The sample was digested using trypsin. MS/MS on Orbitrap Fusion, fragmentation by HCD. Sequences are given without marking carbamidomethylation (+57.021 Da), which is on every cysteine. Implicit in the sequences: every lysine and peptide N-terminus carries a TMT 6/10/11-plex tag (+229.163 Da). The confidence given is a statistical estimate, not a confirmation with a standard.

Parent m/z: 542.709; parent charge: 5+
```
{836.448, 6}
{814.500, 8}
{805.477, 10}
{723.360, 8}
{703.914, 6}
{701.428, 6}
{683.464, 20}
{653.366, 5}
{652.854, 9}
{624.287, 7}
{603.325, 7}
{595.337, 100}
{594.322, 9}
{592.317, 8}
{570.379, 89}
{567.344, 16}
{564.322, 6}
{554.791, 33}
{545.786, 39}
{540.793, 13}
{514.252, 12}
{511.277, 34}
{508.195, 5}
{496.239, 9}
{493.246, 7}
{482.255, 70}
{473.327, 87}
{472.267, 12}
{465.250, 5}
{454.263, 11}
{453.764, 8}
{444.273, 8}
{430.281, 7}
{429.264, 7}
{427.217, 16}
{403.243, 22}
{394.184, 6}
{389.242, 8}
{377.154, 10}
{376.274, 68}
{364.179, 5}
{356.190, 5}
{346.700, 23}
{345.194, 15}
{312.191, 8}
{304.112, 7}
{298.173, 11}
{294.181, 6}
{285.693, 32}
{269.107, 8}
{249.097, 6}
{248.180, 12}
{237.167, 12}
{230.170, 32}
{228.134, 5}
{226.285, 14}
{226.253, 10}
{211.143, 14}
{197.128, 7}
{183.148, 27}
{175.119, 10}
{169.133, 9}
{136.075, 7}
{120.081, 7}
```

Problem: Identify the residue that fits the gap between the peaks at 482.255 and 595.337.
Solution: The gap amounts to 113.082; the matching residue is leucine or isoleucine (L/I) at residue mass 113.084.

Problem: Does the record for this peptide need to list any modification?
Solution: None to report.

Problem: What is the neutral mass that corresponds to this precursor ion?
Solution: Take the m/z, subtract 1.00728, multiply what remains by 5, and you get 2708.509 Da.

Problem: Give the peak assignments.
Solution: int. PV-CO (169.133), int. IP-CO (183.148), int. PV (197.128), int. IP (211.143), int. VQ (228.134), whole tag (230.170), y2++ (237.167), int. HM (269.107), y3++ (285.693), int. PIT-H2O (294.181), b3++ (298.173), int. TDS (304.112), int. PIT (312.191), b1 (345.194), b4++ (346.700), int. VQQ (356.190), y1 (376.274), int. QQH (394.184), b5++ (403.243), int. PITD (427.217), b6++ (453.764), a2 (454.263), y2 (473.327), b2 (482.255), int. VQQH (493.246), b7++ (511.277), int. PITDS (514.252), b8-H2O++ (545.786), b8++ (554.791), a3 (567.344), y3 (570.379), b3 (595.337), b9++ (603.325), b10++ (652.854), y4 (683.464), b5 (805.477), y5 (814.500)

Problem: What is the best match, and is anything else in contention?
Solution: DHIPITDSPVVVQQHMLPPK (99%)

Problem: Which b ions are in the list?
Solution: b1, b2, b3, b4, b5, b6, b7, b8, b9 and b10.

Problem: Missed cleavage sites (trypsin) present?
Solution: It has none.